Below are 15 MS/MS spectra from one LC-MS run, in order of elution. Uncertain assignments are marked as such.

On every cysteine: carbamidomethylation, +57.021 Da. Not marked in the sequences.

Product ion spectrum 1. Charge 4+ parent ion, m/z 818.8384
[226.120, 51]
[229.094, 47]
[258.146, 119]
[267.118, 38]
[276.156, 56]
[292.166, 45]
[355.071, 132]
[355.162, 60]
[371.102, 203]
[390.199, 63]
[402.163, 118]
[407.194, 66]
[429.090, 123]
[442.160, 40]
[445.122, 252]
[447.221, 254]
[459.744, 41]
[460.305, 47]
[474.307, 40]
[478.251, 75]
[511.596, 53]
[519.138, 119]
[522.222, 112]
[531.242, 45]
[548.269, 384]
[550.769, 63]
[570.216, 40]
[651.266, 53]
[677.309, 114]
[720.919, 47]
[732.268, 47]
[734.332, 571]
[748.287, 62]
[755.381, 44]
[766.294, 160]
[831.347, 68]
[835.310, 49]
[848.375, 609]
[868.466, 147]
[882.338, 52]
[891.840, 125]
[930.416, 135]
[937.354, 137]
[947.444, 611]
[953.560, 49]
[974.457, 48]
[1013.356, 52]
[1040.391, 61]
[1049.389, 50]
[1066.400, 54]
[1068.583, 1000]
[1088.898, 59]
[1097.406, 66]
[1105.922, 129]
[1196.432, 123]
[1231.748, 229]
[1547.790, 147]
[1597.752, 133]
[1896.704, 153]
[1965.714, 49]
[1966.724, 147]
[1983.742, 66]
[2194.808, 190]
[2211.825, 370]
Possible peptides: unknown

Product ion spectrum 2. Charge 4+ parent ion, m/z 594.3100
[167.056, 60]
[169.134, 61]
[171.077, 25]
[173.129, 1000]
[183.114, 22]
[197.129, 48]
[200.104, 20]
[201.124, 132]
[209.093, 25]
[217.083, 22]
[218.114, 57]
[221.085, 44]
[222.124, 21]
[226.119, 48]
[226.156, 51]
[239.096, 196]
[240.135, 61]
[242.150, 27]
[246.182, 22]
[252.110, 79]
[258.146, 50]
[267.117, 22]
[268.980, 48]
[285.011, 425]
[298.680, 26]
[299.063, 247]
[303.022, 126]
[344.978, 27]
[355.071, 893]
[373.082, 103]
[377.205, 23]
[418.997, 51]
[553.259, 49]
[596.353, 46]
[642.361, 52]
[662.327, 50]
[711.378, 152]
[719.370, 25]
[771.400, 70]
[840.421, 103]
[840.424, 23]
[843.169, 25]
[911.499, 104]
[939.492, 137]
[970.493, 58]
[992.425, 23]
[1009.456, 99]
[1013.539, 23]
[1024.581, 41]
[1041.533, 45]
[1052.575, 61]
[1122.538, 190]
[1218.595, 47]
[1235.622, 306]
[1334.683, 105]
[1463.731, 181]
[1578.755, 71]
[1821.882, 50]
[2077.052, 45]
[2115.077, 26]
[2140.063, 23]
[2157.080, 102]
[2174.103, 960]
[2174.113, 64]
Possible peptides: not identified

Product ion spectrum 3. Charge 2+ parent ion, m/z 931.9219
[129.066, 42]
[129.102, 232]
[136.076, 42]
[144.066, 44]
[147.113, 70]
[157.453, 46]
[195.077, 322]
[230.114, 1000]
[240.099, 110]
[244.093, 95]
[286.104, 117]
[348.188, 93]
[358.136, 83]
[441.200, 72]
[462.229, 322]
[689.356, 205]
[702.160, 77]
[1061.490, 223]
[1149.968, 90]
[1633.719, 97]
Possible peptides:
  TQIDTNEENENLNSNK	0.90
Error: +0.1 ppm
Order taken from the database: T1-Q2, I3-E7, E8-E10, N11-L12, S14-N15
Matched peaks:
- 129.102: y1-H2O+
- 147.113: y1+
- 230.114: b2+
- 244.093: internal NE
- 348.188: y3+
- 358.136: internal NEN
- 441.200: b4-NH3+
- 462.229: y4+
- 689.356: y6+
- 1061.490: y9+
- 1633.719: y14+

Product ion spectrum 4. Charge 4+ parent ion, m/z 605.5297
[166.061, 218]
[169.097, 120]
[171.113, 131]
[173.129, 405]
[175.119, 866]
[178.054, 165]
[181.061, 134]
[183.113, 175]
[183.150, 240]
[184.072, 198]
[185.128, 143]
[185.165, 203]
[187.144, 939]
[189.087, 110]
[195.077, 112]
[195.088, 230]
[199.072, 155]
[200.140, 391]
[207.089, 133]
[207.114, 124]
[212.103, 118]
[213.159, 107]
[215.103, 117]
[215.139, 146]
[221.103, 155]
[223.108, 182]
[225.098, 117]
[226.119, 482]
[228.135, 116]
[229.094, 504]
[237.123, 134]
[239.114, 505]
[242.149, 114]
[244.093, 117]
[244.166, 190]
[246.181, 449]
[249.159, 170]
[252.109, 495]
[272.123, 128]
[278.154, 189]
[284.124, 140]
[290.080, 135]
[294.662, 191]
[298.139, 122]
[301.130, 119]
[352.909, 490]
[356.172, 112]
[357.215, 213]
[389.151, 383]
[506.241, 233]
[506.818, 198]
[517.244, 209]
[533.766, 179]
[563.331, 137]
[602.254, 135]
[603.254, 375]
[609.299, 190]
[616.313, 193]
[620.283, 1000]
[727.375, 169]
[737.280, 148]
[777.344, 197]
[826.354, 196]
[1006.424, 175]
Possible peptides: no peptide assigned

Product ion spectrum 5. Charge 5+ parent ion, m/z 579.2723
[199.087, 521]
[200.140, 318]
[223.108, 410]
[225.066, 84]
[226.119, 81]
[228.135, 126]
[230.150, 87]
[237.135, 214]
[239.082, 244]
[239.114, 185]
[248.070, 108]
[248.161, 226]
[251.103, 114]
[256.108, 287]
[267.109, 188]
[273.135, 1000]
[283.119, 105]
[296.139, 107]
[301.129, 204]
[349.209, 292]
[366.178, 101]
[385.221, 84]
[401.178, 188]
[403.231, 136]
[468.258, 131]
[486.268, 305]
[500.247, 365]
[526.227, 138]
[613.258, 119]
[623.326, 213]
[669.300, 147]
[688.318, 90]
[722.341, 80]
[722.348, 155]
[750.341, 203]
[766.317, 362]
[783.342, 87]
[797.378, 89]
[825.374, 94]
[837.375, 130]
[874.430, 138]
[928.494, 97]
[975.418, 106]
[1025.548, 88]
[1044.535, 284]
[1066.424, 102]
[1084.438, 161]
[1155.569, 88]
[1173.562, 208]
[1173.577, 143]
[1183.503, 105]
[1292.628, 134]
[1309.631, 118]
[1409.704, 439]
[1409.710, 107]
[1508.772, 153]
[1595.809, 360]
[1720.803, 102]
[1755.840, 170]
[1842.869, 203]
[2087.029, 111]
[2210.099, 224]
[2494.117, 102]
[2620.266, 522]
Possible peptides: no peptide assigned

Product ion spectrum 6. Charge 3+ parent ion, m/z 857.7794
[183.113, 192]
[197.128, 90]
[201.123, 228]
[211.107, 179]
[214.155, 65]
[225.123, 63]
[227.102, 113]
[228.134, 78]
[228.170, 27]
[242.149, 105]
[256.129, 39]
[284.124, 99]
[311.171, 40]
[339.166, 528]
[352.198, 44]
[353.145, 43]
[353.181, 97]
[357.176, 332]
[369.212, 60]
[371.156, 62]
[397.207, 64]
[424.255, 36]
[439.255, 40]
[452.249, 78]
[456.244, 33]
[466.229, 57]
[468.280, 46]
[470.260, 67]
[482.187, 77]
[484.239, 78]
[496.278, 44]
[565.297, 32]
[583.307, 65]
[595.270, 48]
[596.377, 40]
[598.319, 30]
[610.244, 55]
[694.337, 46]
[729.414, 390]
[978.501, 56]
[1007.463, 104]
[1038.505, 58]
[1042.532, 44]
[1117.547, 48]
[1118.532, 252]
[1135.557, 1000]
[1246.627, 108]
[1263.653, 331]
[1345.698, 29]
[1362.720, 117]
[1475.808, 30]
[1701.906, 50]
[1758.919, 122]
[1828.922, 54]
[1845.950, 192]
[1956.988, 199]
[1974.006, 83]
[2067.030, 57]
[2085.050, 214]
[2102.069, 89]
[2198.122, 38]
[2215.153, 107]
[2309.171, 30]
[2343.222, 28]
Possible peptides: not identified

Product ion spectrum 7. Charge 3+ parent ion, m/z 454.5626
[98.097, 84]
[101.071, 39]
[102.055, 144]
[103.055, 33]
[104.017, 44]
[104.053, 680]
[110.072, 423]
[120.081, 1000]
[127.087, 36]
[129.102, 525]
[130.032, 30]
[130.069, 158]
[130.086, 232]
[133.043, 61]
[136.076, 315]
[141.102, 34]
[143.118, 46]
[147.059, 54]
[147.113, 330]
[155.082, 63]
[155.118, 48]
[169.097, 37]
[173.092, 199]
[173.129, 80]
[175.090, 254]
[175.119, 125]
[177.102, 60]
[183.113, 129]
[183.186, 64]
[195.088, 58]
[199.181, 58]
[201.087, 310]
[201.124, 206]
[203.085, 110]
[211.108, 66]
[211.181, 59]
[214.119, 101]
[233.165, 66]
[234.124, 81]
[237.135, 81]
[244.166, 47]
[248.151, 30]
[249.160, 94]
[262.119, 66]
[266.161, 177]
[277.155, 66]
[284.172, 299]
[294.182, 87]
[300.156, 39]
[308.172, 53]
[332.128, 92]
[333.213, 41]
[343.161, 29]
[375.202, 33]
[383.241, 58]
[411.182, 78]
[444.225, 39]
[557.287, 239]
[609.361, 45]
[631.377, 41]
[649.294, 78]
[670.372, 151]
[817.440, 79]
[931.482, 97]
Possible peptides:
  TAAAETFLSWHK	0.80
Matched peaks:
- 102.055: Imm-E
- 110.072: Imm-H
- 120.081: Imm-F
- 129.102: y1-H2O+
- 130.086: y1-NH3+
- 147.113: y1+
- 155.082: b2-H2O+
- 173.092: b2+
- 214.119: internal AAA
- 266.161: y2-H2O+
- 284.172: y2+
- 343.161: internal AAAE
- 411.182: internal SWH
- 557.287: y4+
- 670.372: y5+
- 817.440: y6+

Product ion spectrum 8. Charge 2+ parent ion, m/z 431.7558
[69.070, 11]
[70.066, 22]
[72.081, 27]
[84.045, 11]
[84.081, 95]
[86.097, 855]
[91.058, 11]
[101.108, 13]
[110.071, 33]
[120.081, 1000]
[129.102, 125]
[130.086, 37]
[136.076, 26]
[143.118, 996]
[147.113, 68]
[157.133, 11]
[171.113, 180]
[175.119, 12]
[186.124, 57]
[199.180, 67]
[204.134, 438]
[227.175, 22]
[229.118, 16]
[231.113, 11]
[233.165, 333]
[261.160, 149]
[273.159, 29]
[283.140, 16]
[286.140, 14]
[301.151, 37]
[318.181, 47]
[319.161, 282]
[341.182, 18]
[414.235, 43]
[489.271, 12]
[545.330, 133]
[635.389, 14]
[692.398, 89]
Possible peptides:
  KSTIIDGK via the M+1 peak	0.25
  IFDILNK	0.20
Different peptides fit this precursor.
Matched peaks for the first candidate:
- 84.081: Imm-K-NH3
- 86.097: Imm-L/I
- 101.108: a1+
- 129.102: y1-H2O+
- 130.086: y1-NH3+
- 147.113: y1+
- 186.124: y2-H2O+
- 204.134: y2+
- 286.140: internal IDG
- 301.151: y3-H2O+
- 319.161: y3+
- 414.235: y4-H2O+
- 545.330: y5+

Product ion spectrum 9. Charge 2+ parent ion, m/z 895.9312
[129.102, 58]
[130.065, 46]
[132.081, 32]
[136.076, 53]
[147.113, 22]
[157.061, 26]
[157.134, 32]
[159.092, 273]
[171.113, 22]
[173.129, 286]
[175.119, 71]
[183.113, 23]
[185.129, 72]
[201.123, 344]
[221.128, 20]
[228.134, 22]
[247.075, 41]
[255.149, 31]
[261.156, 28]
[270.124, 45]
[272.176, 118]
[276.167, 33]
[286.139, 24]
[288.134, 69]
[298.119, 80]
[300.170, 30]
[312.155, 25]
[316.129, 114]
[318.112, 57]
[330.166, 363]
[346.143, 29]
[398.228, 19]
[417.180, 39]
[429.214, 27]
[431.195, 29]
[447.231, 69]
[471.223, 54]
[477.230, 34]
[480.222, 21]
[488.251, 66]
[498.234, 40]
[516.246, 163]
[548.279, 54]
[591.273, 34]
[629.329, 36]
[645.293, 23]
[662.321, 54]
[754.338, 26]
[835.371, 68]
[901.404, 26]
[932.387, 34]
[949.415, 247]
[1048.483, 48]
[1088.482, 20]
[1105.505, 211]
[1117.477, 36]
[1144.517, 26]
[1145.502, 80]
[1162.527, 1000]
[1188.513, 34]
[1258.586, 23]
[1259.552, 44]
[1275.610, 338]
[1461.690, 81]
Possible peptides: no peptide assigned
Some peaks fit a peptide that may have been co-isolated: IAMDVAASEFYNSENK [z=2] - y1+ 147.113, b2+ 185.129, y2+ 261.156, b4+ 431.195, y4+ 477.230, y5+ 591.273, y6+ 754.338, y7+ 901.404, y9+ 1117.477, y10+ 1188.513, y11+ 1259.552

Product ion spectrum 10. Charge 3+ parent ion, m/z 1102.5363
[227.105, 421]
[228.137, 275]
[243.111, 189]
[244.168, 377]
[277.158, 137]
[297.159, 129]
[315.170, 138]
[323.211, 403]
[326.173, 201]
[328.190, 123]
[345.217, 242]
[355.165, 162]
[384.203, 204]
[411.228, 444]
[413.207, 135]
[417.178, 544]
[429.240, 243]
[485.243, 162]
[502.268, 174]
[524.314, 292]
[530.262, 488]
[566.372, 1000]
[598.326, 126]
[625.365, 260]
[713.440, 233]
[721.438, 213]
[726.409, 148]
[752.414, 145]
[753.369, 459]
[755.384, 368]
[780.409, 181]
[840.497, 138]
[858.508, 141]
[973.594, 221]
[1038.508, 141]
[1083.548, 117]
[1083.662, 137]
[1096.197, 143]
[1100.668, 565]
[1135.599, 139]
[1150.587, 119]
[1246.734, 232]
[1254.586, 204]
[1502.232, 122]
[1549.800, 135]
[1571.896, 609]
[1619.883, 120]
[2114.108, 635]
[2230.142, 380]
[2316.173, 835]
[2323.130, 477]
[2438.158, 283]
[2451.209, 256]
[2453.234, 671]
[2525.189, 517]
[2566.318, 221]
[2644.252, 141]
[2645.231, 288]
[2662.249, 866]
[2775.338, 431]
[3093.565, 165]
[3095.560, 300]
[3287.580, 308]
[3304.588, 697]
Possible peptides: unassigned

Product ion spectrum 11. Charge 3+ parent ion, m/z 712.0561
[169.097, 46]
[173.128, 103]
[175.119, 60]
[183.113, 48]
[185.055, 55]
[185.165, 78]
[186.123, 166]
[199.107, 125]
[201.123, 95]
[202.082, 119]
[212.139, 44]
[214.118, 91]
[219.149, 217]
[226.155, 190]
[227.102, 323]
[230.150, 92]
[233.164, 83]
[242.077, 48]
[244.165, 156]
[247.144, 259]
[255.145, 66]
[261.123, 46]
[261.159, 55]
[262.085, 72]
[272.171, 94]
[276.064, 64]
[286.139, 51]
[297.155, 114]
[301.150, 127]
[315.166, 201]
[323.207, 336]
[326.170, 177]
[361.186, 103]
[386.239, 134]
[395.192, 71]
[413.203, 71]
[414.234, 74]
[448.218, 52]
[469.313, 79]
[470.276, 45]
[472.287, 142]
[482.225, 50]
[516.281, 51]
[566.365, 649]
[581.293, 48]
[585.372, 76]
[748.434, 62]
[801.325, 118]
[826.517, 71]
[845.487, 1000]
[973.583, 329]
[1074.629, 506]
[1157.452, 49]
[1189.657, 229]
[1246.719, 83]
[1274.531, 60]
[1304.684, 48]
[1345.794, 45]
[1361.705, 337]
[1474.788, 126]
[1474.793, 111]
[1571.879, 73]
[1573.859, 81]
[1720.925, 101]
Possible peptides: no peptide assigned

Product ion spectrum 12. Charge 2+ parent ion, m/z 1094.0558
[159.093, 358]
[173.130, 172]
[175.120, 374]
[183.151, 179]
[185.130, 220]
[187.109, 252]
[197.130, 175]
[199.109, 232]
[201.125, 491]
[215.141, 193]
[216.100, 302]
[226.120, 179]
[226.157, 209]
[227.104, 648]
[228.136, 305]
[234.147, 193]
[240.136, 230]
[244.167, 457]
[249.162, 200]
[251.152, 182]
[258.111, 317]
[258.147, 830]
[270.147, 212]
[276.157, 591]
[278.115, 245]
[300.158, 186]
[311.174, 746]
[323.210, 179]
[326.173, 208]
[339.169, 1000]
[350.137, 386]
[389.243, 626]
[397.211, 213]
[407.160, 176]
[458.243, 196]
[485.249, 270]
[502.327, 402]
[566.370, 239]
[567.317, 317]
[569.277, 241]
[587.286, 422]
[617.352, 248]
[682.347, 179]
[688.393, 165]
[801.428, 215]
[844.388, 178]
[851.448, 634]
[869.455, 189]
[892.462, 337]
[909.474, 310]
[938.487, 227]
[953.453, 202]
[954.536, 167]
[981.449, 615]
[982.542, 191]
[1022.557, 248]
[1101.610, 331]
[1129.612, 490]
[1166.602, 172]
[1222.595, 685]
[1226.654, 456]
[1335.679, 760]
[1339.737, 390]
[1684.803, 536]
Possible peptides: unidentified

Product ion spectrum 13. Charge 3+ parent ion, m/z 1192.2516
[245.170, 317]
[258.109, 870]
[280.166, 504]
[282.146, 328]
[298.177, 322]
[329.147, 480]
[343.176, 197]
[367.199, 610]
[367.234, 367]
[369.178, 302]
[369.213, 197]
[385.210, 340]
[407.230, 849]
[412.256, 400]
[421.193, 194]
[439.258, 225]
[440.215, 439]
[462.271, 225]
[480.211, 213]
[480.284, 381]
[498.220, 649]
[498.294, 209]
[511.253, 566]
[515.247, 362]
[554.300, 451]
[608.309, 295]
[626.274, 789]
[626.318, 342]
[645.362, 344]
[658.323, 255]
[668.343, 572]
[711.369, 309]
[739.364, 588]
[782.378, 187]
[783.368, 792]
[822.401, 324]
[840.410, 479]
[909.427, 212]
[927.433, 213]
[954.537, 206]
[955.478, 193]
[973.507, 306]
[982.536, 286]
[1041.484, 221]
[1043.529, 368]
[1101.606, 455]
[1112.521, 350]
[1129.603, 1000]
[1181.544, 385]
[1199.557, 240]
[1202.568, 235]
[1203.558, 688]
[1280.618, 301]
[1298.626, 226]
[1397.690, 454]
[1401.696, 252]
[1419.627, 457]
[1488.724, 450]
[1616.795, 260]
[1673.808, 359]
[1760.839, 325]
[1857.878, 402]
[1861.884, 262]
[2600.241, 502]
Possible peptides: unknown

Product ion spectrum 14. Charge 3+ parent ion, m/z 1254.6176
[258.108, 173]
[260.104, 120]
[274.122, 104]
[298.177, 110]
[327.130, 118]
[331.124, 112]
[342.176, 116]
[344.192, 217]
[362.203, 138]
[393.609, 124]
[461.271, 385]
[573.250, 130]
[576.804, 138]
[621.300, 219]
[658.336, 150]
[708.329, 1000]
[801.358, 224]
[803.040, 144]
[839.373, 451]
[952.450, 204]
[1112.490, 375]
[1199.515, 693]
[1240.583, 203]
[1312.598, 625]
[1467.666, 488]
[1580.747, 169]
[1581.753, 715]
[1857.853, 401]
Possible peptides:
  IISNEEDPNNINNIIVISTDQILSCLMSCVQSK	0.90
Error: -0.3 ppm
Order taken from the database: I1-D7, P8-N13, I15-I22, Q31-K33
Matched peaks:
- 260.104: internal CV
- 274.122: internal CL
- 327.130: internal DPN
- 331.124: internal SNE
- 342.176: internal NNI
- 344.192: y3-H2O+
- 362.203: y3+
- 461.271: y4+
- 621.300: y5+
- 708.329: y6+
- 801.358: b7+
- 839.373: y7+
- 952.450: y8+
- 1112.490: y9+
- 1199.515: y10+
- 1312.598: y11+
- 1467.666: b13+
- 1580.747: b14+

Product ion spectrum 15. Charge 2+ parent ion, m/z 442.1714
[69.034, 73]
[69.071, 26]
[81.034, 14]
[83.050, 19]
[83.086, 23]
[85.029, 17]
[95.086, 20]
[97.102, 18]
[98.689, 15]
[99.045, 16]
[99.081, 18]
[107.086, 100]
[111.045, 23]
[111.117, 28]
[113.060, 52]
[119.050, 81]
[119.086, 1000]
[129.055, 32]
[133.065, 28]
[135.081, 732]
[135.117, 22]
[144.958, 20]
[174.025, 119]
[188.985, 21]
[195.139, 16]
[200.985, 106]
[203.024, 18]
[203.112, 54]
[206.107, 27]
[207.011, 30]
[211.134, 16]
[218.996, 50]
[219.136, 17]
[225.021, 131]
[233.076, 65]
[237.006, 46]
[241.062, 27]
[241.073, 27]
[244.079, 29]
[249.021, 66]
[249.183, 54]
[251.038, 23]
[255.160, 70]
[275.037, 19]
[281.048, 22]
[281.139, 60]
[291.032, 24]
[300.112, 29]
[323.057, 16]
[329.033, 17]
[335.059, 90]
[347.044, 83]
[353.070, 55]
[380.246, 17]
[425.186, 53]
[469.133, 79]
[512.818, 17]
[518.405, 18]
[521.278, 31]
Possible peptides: no peptide assigned

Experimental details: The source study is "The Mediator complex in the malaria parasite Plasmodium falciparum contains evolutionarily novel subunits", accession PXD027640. The biological material was derived from Plasmodium falciparum 3D7. The study asks whether Plasmodium falciparum has a Mediator complex. It identifies interaction partners of the conserved Mediator subunit PfMed31 by co-immunoprecipitation of HA-tagged PfMed31 from parasites, followed by mass spectrometry. Only one pull-down run is deposited. Proteins were proteolysed with trypsin. The data come from Q Exactive.